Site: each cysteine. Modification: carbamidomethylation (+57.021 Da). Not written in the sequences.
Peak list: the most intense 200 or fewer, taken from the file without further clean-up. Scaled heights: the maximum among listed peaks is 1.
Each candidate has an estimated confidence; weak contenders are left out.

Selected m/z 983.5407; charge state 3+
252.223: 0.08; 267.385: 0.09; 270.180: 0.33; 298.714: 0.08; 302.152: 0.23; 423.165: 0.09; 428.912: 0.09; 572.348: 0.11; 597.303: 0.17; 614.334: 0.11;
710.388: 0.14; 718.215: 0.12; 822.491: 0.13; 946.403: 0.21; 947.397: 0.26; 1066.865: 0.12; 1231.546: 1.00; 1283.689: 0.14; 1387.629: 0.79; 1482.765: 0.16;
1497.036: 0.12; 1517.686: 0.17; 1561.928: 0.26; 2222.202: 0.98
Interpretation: GIVVMNIPTANTIAAVELTM[Oxidation]AHLINAVR - toss-up
Measured neutral mass: 2947.600 Da
Fragment matches: 270.180 b3, 572.348 y5, 597.303 b6-NH3, 614.334 b6, 710.388 b7-NH3, 822.491 y7, 2222.202 y21

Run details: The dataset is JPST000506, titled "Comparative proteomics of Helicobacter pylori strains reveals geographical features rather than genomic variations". Conditions of this sample: organism: Helicobacter pylori. Proteolytic enzyme: trypsin.